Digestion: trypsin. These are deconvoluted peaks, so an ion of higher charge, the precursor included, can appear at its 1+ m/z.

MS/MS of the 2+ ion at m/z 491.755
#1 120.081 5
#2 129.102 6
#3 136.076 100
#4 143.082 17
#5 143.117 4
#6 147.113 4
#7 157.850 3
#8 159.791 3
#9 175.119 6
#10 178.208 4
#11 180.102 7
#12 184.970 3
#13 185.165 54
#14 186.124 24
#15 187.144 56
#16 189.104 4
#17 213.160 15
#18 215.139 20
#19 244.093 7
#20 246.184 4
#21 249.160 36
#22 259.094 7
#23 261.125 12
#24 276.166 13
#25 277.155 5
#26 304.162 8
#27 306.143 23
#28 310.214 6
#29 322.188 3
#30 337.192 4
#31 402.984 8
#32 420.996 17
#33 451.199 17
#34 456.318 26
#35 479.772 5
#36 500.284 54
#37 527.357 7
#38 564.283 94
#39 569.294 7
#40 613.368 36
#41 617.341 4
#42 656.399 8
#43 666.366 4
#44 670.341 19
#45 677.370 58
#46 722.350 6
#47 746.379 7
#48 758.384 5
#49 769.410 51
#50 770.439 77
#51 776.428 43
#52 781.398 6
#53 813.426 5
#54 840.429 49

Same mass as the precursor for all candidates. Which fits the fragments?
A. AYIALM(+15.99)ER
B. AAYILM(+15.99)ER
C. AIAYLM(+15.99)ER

Candidate B, AAYILM(+15.99)ER. Matched b and y ions by option: 4 for A, 8 for B and 4 for C.

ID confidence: secure, 99%
Marked peaks:
175.119 y1
304.162 y2
451.199 y3
564.283 y4
677.370 y5
840.429 y6
143.082 b2
306.143 b3
500.284 y4-CH4SO
613.368 y5-CH4SO
776.428 y6-CH4SO
136.076 immonium Y